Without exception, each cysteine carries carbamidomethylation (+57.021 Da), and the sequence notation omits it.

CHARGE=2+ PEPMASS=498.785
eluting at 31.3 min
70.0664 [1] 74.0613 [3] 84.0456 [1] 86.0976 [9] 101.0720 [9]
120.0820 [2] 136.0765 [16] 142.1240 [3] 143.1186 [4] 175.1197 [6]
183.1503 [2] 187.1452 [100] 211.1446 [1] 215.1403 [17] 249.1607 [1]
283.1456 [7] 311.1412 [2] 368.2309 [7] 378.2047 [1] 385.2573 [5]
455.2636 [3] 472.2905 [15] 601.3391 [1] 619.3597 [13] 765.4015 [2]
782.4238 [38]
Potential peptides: {"TIYFSPIR": "tentative, 50%", "TIYFSPLR": "tentative, 50%"}
Matched peaks (top candidate): 187.1452 [a2], 782.4238 [y6], 215.1403 [b2], 136.0765 [imm(Y)], 472.2905 [y4], 619.3597 [y5], 86.0976 [imm(L/I)], 368.2309 [y3-NH3], 283.1456 [internal-YF-CO], 175.1197 [y1], 385.2573 [y3], 74.0613 [a1], 455.2636 [y4-NH3], 183.1503 [internal-PI-CO], 311.1412 [internal-YF], 120.0820 [imm(F)], 765.4015 [y6-NH3], 70.0664 [imm(P)], 211.1446 [internal-PI], 378.2047 [b3]

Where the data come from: The study's record names Influenza B virus and Influenza B virus (B/Yamanashi/61/2008). Recorded for this sample: strain: B/Yamanashi/61/2008; extract: in-gel tryptic digest. Digestion of the proteins employed trypsin. Spectra from Q Exactive.